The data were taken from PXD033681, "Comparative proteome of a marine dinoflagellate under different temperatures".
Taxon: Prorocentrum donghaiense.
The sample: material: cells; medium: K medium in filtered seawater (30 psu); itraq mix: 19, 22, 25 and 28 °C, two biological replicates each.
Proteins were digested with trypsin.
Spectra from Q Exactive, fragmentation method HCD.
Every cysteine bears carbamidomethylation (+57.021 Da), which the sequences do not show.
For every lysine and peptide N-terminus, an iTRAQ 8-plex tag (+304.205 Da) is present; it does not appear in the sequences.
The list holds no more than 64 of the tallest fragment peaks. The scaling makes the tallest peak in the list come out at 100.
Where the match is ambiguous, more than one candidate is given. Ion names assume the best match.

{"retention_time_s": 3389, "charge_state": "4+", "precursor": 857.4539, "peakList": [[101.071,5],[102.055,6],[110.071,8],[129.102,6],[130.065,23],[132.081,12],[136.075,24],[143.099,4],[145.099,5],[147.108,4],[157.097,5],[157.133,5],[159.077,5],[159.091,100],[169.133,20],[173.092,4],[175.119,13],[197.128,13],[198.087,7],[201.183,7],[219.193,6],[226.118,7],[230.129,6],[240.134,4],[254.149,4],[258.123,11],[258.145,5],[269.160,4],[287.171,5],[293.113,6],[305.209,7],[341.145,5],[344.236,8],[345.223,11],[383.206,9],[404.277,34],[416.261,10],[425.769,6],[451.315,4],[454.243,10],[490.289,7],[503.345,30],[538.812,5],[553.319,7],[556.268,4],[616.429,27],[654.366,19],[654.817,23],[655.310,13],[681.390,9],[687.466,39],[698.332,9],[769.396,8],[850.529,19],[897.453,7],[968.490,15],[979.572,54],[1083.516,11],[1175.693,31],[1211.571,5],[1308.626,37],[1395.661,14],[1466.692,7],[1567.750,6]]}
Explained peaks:
m/z 101.071: Imm-Q
m/z 102.055: Imm-E
m/z 110.071: Imm-H
m/z 129.102: int GV-CO
m/z 136.075: Imm-Y
m/z 157.097: int GV
m/z 159.077: int GT
m/z 159.091: Imm-W
m/z 169.133: int PV-CO
m/z 173.092: int TA
m/z 175.119: y1
m/z 197.128: int PV
m/z 226.118: int PQ
m/z 230.129: int WA-CO
m/z 240.134: int TGV-H2O
m/z 258.123: int WA
m/z 258.145: int TGV
m/z 293.113: int YE
m/z 341.145: int PQD
m/z 345.223: y3
m/z 383.206: int PVW
m/z 404.277: b1
m/z 416.261: y4
m/z 454.243: int PVWA
m/z 503.345: b2
m/z 553.319: y5
m/z 616.429: b3
m/z 654.366: y6
m/z 654.817: y12++
m/z 687.466: b4
m/z 698.332: y13++
m/z 769.396: y7
m/z 850.529: b5
m/z 897.453: y8
m/z 968.490: y9
m/z 979.572: b6
m/z 1083.516: y10
m/z 1175.693: b8
m/z 1211.571: y11
m/z 1308.626: y12
m/z 1395.661: y13
m/z 1466.692: y14
m/z 1567.750: y15
Candidates: {"VVIAYEPVWAIGTGVTASPQDAQDTHAGIR": "confident"}
Modified residues: only the fixed ones | Monoisotopic mass: 3425.7886 Da | Precursor mass error: -0.6 ppm | Share of listed intensity explained: 82% | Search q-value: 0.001 | Observed mass: 3425.786 Da | Order not shown by the fragments: P7-V8, W9-V15, G28-I29